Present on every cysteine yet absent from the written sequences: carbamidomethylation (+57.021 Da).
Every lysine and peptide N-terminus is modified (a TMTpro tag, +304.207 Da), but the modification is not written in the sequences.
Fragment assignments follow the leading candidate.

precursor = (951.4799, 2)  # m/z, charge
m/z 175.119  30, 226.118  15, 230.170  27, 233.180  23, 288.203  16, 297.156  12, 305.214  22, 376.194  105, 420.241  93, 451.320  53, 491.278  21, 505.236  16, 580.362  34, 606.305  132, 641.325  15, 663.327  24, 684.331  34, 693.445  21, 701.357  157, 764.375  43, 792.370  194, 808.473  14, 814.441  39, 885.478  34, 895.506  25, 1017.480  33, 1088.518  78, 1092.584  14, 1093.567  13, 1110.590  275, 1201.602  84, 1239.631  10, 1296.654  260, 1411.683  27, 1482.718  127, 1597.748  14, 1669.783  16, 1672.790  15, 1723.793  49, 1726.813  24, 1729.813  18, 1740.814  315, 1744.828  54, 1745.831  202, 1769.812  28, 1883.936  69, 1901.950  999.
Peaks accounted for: 175.119 [y1+] | 376.194 [y4+] | 505.236 [y5+] | 701.357 [y7+] | 814.441 [y8+] | 885.478 [y9+] | 1110.590 [y11+] | 1239.631 [y12+] | 1296.654 [y13+] | 1411.683 [y14+] | 1482.718 [y15+] | 420.241 [b1+] | 491.278 [b2+] | 606.305 [b3+] | 663.327 [b4+] | 792.370 [b5+] | 1017.480 [b7+] | 1088.518 [b8+] | 1201.602 [b9+] | 684.331 [y7-NH3+] | 1092.584 [y11-H2O+] | 1093.567 [y11-NH3+] | 764.375 [a5+] | 1901.950 [p+] | 226.118 [internal PQ] | 297.156 [internal PQA] | 305.214 [cleaved tag]
ID: DADGEPQALPVEGGSR
Assignment confidence: confident, 99%
Modifications: only the fixed ones; Chemical formula: C73[13C]7H129N21[15N]2O30; Theoretical neutral mass: 1900.9451 Da; Precursor error: +0.1 ppm; Intensity explained: 74%; Backbone bonds with an ion: 11 of 15; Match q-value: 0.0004; Protein: Tenascin-X-like (LOC103056052, A0A9F5N2D8); Protein's organism: Python bivittatus; Precursor neutral mass: 1900.945 Da

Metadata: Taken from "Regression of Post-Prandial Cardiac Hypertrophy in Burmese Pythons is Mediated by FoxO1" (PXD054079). Organism: Python bivittatus. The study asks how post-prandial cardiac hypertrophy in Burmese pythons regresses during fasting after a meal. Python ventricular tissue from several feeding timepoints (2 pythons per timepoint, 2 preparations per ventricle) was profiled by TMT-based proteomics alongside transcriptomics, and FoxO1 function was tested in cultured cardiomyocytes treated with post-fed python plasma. Experimental condition: material: heart ventricle tissue; mixed: pooled feeding timepoints (TMT multiplex). The peptides come from proteins digested with trypsin. Instrument of acquisition: Q Exactive HF-X. These are deconvoluted peaks, so an ion of higher charge, the precursor included, can appear at its 1+ m/z.